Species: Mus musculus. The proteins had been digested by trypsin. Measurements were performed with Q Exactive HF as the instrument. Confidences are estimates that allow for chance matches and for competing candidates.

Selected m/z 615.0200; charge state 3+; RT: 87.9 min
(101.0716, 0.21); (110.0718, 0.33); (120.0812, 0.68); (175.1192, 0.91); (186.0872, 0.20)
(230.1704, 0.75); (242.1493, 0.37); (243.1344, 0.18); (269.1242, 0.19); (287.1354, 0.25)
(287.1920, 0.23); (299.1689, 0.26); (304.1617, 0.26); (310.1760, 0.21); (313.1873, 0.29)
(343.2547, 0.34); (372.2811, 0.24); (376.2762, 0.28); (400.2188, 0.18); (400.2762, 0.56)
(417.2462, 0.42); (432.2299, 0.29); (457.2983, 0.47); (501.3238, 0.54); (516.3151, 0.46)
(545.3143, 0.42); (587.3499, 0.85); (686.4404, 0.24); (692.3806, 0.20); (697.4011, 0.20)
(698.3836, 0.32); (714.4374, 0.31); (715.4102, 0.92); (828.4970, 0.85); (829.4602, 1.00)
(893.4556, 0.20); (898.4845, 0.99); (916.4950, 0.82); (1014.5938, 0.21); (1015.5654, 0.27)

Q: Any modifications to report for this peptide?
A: Yes. To report: a TMT 6/10/11-plex tag on the N-terminus.

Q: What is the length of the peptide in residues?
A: The peptide is 15 residues long.

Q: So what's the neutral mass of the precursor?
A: The value is 1842.038 Da, the product of (m/z − 1.00728) and 3.

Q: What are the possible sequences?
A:
#1 [+229.1629]-LGTNVDSVLQAVIER (good)

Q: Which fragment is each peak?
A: 175.1192 [y_1]; 304.1617 [y_2]; 417.2462 [y_3]; 516.3151 [y_4]; 587.3499 [y_5]; 715.4102 [y_6]; 828.4970 [y_7]; 1014.5938 [y_9]; 343.2547 [b_1]; 400.2762 [b_2]; 501.3238 [b_3]; 714.4374 [b_5]; 829.4602 [b_6]; 916.4950 [b_7]; 1015.5654 [b_8]; 287.1354 [y_2-NH3]; 400.2188 [y_3-NH3]; 698.3836 [y_6-NH3]; 898.4845 [b_7-H2O]; 372.2811 [a_2]; 686.4404 [a_5]; 242.1493 [int(LQ)]; 243.1344 [int(IE)]; 313.1873 [int(LQA)]; 101.0716 [imm. Q]; 230.1704 [intact tag]